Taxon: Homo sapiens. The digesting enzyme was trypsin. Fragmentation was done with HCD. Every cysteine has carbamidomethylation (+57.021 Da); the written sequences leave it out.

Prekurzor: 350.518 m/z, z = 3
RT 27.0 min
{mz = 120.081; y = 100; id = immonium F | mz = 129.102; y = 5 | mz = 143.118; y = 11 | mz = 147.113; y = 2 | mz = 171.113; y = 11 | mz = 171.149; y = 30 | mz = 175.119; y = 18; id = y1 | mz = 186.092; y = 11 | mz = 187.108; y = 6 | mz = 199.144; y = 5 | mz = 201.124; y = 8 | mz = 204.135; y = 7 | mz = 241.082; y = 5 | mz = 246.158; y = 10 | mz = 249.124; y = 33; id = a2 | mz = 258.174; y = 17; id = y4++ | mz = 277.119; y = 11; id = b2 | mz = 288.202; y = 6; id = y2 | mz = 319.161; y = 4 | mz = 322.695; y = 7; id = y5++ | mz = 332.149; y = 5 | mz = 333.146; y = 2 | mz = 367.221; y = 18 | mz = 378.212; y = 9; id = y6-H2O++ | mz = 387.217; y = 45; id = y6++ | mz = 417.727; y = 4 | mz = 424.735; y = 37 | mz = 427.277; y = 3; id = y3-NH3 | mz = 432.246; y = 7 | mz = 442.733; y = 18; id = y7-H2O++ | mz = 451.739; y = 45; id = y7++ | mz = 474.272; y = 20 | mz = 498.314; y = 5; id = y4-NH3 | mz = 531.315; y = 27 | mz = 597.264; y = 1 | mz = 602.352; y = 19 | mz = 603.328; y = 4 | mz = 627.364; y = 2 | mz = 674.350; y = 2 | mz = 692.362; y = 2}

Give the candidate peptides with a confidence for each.
FEEEARLR, near certain

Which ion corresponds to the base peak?
Ion immonium F is the peak at m/z 120.081: the immonium ion of phenylalanine.

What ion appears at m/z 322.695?
The ion observed at m/z 322.695 is y5++. It represents the last 5 residues (EARLR), charge 2+.

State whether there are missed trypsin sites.
1, located after R6.